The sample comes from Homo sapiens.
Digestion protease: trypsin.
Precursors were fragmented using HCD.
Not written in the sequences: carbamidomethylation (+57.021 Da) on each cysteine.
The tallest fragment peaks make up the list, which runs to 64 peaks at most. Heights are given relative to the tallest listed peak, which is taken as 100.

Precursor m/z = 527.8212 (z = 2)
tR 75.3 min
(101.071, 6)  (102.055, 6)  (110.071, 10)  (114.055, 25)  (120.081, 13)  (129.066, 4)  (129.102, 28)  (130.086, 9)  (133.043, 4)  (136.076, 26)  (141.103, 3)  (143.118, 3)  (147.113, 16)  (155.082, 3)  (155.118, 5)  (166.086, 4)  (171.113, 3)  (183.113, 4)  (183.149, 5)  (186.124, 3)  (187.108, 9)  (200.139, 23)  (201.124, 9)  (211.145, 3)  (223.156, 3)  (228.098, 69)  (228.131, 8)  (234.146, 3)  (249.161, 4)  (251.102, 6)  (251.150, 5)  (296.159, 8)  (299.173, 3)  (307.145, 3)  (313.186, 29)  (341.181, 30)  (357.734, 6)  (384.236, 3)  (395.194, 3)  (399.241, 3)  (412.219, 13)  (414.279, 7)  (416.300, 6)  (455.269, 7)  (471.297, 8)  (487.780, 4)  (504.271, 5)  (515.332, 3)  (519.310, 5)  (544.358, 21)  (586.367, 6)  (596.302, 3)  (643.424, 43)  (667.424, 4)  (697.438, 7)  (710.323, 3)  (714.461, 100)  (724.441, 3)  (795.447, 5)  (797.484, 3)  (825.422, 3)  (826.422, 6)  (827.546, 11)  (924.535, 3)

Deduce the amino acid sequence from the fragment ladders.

The precursor has m/z 527.8212 and charge 2+, which gives a neutral mass of 1053.628 Da.

y series read C-terminus first; origin at water plus a proton (19.018):
y1 147.113: +128.095 = K
y3 416.300: +269.187 = possibly L/I + R (order not shown)
y4 544.358: +128.058 = Q
y5 643.424: +99.066 = V
y6 714.461: +71.037 = A
y7 827.546: +113.085 = L/I
The gap from the last y ion to the whole peptide (MH+) is 227.09, which corresponds to an unread stretch

b series, read from the N-terminus, starting from a proton (1.007):
b1 114.055: +113.048 = A with the terminal +42.01
b2 228.098: +114.043 = N
b3 341.181: +113.083 = L/I
b4 412.219: +71.038 = A
b 795.447: +383.228 = an unread stretch
From the last b ion to the whole peptide (MH+, less water): 241.18 = possibly K + L/I (order not shown)

Given the precursor mass, the b ion at 795.447 and the y ion at 416.300 break bonds that are 156.10 apart: R
Given the precursor mass, the b ion at 795.447 and the y ion at 147.113 break bonds that are 113.08 apart: L/I

For the matched peptide, (+42.01)-ANIAVQRIK, the calculated mass is 1053.629 Da. The ladders do not distinguish L from I.

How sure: 0.99
Identified fragments: 714.46 is y6, 228.10 is b2, 643.42 is y5, 341.18 is b3, 313.19 is a3, 129.10 is y1-18, 114.06 is b1, 544.36 is y4, 147.11 is y1, 412.22 is b4, 827.55 is y7, 130.09 is y1-17, 471.30 is y8^2, 414.28 is y7^2, 697.44 is y6-17, 455.27 is int AVQR, 357.73 is y6^2, 101.07 is immonium Q, 416.30 is y3, 519.31 is prec-17^2, 795.45 is b7, 143.12 is int AV-28, 299.17 is int NIA, 384.24 is int VQR, 171.11 is int AV, 395.19 is b4-17